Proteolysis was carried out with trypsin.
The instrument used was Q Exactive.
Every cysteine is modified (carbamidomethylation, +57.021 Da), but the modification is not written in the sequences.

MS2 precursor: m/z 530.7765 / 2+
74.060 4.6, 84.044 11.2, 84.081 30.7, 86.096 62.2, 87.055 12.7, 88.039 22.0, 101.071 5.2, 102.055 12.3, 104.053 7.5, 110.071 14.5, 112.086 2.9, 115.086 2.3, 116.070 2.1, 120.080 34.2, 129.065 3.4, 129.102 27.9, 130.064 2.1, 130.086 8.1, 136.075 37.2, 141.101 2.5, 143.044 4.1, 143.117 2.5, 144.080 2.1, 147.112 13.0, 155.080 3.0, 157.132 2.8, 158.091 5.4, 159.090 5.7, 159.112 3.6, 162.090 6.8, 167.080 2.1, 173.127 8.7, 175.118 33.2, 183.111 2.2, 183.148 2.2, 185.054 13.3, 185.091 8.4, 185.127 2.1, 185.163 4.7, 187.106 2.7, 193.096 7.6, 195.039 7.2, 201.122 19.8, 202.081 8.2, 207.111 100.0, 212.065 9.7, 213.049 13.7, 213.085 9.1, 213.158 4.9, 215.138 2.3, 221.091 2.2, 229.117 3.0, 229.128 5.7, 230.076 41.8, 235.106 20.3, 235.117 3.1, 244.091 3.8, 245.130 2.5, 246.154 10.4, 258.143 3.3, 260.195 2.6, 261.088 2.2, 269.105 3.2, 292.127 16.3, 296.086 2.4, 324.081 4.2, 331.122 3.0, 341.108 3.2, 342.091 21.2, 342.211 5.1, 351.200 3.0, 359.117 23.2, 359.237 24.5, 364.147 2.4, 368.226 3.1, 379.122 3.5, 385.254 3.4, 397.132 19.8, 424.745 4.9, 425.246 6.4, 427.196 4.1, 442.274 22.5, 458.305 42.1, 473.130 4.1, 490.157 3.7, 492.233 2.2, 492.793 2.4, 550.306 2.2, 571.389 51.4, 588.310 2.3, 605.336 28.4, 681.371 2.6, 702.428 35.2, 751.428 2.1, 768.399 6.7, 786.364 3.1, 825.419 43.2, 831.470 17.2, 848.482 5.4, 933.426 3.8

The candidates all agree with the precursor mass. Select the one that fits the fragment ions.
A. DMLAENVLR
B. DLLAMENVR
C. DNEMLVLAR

C, that is, DNEMLVLAR. Ion types: b and y; matched: 2 for A, 2 for B and 10 for C.

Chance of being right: 99%
Interpreted peaks:
imm. E-H2O 84.044
imm. L/I 86.096
imm. N 87.055
a1 88.039
imm. E 102.055
imm. M 104.053
imm. R-NH3 112.086
y1-NH3 158.091
y1 175.118
a2 202.081
b2-H2O 212.065
b2-NH3 213.049
y2-NH3 229.128
b2 230.076
y2 246.154
a3 331.122
b3-H2O 341.108
b3-NH3 342.091
y3-NH3 342.211
b3 359.117
y3 359.237
y4 458.305
b4-NH3 473.130
b4 490.157
y5 571.389
y6 702.428
y7 831.470